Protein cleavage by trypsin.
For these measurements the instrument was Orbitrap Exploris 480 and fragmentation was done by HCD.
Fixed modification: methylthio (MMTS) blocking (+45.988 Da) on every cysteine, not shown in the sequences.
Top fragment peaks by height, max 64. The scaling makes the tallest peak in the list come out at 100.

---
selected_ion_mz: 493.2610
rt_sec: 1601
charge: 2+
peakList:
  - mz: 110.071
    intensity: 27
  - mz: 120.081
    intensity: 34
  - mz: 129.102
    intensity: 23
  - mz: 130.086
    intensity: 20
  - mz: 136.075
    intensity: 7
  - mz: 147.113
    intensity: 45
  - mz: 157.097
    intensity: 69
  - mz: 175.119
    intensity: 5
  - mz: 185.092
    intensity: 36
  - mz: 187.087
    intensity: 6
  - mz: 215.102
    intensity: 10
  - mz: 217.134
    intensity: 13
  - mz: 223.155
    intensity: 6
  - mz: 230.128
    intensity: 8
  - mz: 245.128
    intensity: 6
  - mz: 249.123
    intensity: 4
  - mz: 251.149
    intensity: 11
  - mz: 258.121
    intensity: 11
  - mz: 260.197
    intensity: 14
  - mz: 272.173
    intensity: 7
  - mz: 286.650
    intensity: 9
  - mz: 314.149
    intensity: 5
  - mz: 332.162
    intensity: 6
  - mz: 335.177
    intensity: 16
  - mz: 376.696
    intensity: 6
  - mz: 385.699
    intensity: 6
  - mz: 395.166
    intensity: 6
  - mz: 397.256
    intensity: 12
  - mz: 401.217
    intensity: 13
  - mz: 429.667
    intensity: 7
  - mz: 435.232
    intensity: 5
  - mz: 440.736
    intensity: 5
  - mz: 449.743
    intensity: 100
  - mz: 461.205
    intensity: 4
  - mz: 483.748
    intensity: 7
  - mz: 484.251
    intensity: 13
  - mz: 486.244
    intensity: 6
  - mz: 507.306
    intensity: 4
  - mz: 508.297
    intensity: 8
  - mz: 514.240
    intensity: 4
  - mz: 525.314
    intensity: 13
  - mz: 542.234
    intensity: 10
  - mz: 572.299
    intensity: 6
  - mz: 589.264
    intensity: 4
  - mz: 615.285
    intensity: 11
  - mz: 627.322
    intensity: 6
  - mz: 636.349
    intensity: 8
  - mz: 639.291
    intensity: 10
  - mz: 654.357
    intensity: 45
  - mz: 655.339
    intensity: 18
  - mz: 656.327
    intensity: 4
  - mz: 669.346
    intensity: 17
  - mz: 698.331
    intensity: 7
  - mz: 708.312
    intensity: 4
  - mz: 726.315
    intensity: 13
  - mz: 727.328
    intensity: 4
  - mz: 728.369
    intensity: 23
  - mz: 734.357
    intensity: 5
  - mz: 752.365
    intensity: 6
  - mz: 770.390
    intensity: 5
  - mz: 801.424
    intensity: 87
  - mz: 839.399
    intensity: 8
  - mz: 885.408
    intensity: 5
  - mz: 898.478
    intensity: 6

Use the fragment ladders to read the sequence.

The precursor ion (m/z 493.2610, charge 2+) has a neutral mass of 984.507 Da.

Start at 19.018 (water plus a proton) and follow the y series from the C-terminus:
y1 147.113: +128.095 = K
y2 260.197: +113.084 = L/I
y3 397.256: +137.059 = H
y4 525.314: +128.058 = Q
y5 654.357: +129.043 = E
y6 801.424: +147.067 = F
y7 898.478: +97.054 = P
Gap from the last y ion to MH+: 87.04 = S

Beginning at a proton (1.007), read the b ions from the N-terminus:
b2 185.092: +184.085 = a gap that may be P + S (this step gives no order)
b3 332.162: +147.070 = F
b4 461.205: +129.043 = E
b5 589.264: +128.059 = Q
b6 726.315: +137.051 = H
b7 839.399: +113.084 = L/I
Subtract the last b ion from the whole peptide (MH+, less water): 128.11 = K

The assignment is SPFEQHIK, and calculation gives its mass as 984.503 Da. Telling L from I takes more than these masses.

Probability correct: 0.99
Ions assigned: y1 147.113 | y2 260.197 | y3 397.256 | y4 525.314 | y5 654.357 | y6 801.424 | y6(2+) 401.217 | y7 898.478 | y7(2+) 449.743 | b2 185.092 | b3 332.162 | b4 461.205 | b5 589.264 | b6 726.315 | b7 839.399 | y1-H2O 129.102 | y1-NH3 130.086 | y4-H2O 507.306 | y5-H2O 636.349 | y7-H2O(2+) 440.736 | b3-H2O 314.149 | b6-H2O 708.312 | a2 157.097 | parent-H2O(2+) 484.251 | int. PF-CO 217.134 | int. HI-CO 223.155 | int. PF 245.128 | int. HI 251.149 | int. EQH 395.166 | int. FEQH 542.234 | int. PFEQH 639.291 | imm(H) 110.071 | imm(F) 120.081